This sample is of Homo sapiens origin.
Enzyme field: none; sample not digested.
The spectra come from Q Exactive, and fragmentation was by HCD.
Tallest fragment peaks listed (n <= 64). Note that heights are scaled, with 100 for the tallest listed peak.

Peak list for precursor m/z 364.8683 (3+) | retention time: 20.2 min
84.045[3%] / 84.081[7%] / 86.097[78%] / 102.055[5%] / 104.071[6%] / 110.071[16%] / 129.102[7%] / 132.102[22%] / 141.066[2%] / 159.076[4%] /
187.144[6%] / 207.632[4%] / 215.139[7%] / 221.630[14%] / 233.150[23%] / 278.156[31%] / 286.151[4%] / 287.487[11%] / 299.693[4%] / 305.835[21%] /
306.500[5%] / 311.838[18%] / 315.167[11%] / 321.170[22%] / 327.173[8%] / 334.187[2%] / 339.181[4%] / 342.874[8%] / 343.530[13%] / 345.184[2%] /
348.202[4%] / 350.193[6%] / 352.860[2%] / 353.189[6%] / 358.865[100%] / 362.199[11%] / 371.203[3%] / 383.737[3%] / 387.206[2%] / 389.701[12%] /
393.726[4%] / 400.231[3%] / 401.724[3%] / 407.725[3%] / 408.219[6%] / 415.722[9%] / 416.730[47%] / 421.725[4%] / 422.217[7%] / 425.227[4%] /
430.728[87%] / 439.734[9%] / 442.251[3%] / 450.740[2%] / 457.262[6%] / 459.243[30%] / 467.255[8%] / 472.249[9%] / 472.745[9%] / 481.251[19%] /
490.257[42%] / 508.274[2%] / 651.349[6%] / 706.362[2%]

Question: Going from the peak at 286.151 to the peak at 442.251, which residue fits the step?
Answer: The two peaks differ by 156.100; this matches arginine (R), residue mass 156.101.

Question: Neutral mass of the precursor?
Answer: 1091.583 Da, from (m/z − 1.00728) × 3.

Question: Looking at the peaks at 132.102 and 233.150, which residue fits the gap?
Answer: The gap equals 101.048 and corresponds to threonine (T), which has a residue mass of 101.048.

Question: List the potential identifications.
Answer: RERPPSHTL
Assignment confidence: near certain
Other possibilities: none in contention

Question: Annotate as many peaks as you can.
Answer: E-H2O immonium at 84.045 | L/I immonium at 86.097 | E immonium at 102.055 | H immonium at 110.071 | y1 at 132.102 | y2-H2O at 215.139 | b3(2+) at 221.630 | y2 at 233.150 | b2 at 286.151 | b6-H2O(2+) at 353.189 | parent-H2O(3+) at 358.865 | b6(2+) at 362.199 | b7-H2O(2+) at 421.725 | b7-NH3(2+) at 422.217 | b3-NH3 at 425.227 | b7(2+) at 430.728 | b3 at 442.251 | b8-H2O(2+) at 472.249 | b8(2+) at 481.251 | y6 at 651.349 | b6-NH3 at 706.362